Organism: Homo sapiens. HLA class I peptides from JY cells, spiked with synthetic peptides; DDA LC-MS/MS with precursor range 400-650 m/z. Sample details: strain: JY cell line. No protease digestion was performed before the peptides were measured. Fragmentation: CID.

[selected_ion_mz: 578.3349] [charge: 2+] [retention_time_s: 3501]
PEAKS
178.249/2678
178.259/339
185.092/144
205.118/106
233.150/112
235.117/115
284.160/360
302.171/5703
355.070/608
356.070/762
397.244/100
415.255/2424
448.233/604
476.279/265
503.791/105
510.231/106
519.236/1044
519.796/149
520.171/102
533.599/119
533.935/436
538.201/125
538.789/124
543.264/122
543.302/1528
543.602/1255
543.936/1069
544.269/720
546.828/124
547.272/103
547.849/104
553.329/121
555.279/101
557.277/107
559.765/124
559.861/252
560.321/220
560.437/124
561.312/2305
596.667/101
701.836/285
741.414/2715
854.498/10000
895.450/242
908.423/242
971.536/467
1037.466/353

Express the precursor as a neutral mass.
A neutral mass of 1154.655 Da follows from (m/z − 1.00728) × 2.

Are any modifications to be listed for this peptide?
Modifications to report: none.

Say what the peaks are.
185.092	int PS
205.118	y_2+
284.160	y_3-H2O+
302.171	y_3+
397.244	y_4-H2O+
415.255	y_4+
476.279	b_9++
519.796	b_10++
741.414	b_7+
854.498	b_8+
971.536	y_9+

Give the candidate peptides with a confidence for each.
ALADKELLPSV, confident

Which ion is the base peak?
Ion: b_8+. m/z: 854.498. Corresponds to the first 8 residues (ALADKELL), charge 1+.

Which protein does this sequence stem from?
Ferroptosis suppressor protein 1 (AIFM2, Q9BRQ8), residues 178 to 188.

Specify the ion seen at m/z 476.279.
The annotation at m/z 476.279 is b_9++, which stands for the first 9 residues (ALADKELLP), charge 2+.